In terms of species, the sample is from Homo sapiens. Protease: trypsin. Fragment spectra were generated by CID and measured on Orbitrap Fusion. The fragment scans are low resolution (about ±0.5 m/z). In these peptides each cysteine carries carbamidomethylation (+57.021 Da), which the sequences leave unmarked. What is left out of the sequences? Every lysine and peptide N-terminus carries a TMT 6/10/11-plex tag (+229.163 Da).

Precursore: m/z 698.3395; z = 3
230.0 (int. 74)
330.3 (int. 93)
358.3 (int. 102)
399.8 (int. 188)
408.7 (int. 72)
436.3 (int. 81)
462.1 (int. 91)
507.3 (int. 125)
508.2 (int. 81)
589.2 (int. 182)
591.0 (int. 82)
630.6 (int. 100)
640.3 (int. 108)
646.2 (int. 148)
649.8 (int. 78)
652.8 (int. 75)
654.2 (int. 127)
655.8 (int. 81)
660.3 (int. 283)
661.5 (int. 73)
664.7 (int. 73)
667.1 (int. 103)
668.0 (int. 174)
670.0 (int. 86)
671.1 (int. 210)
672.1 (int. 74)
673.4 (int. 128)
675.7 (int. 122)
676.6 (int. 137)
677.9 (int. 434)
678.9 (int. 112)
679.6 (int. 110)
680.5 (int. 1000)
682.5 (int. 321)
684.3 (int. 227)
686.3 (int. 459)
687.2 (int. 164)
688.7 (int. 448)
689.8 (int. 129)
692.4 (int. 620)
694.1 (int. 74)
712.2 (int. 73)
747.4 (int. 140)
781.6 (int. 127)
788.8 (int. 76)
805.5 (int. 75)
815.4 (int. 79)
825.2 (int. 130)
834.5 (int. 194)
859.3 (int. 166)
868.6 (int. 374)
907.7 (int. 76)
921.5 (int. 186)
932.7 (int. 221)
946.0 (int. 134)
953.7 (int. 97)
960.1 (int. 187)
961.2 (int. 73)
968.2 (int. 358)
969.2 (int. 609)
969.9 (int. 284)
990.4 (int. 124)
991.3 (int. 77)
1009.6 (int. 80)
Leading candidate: QSSGASSSSFSSSR[+14.0157]ASSSR
Probability: 75%
Measured neutral mass: 2091.997 Da
Assigned peaks: 436.3: y4; 507.3: y5; 630.6: y12(2+); 781.6: y16(2+); 825.2: y17(2+); 868.6: y18(2+); 358.3: b1; 589.2: b4; 747.4: b6; 834.5: b7; 921.5: b8; 960.1: b18(2+); 330.3: a1; 692.4: parent-18(3+)